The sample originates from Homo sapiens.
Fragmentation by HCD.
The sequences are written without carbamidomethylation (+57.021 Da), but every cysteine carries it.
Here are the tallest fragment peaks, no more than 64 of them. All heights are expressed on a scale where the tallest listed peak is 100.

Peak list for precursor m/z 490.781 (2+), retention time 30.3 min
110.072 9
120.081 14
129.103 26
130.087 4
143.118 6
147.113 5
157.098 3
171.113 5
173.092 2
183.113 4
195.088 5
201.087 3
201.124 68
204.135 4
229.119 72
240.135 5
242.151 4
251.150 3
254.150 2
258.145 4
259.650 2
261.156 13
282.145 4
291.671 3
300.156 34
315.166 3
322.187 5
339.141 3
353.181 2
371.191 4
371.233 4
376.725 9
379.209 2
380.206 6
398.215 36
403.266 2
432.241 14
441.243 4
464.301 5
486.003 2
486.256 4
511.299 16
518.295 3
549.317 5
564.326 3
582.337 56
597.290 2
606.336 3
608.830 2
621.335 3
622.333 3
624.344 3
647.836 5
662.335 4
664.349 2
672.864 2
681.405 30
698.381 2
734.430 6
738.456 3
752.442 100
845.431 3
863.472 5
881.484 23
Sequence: VEAVAIHGGK (99%)
Modified residues: none
Bonds covered: 9 of 9
From protein: Probable ATP-dependent RNA helicase DDX41 (DDX41, Q9UJV9)
Organism: Homo sapiens
Neutral mass: 979.547 Da
Order not shown by the fragments: none
Assigned peaks:
110.072 9 immonium H
120.081 14 ?
129.103 26 y1-H2O
130.087 4 y1-NH3
143.118 6 int AV-CO
147.113 5 y1
157.098 3 ?
171.113 5 int AV
173.092 2 int EA-CO
183.113 4 ?
195.088 5 int HG
201.087 3 int EA
201.124 68 a2
204.135 4 y2
229.119 72 b2
240.135 5 ?
242.151 4 int AVA
251.150 3 int IH
254.150 2 ?
258.145 4 ?
259.650 2 ?
261.156 13 y3
282.145 4 b3-H2O
291.671 3 y6++
300.156 34 b3
315.166 3 ?
322.187 5 int AIH
339.141 3 ?
353.181 2 ?
371.191 4 int EAVA
371.233 4 ?
376.725 9 y8++
379.209 2 int AIHG
380.206 6 y4-H2O
398.215 36 y4
403.266 2 ?
432.241 14 y9-H2O++
441.243 4 y9++
464.301 5 ?
486.003 2 ?
486.256 4 ?
511.299 16 y5
518.295 3 ?
549.317 5 ?
564.326 3 ?
582.337 56 y6
597.290 2 ?
606.336 3 ?
608.830 2 ?
621.335 3 ?
622.333 3 ?
624.344 3 ?
647.836 5 ?
662.335 4 ?
664.349 2 ?
672.864 2 ?
681.405 30 y7
698.381 2 ?
734.430 6 ?
738.456 3 ?
752.442 100 y8
845.431 3 ?
863.472 5 y9-H2O
881.484 23 y9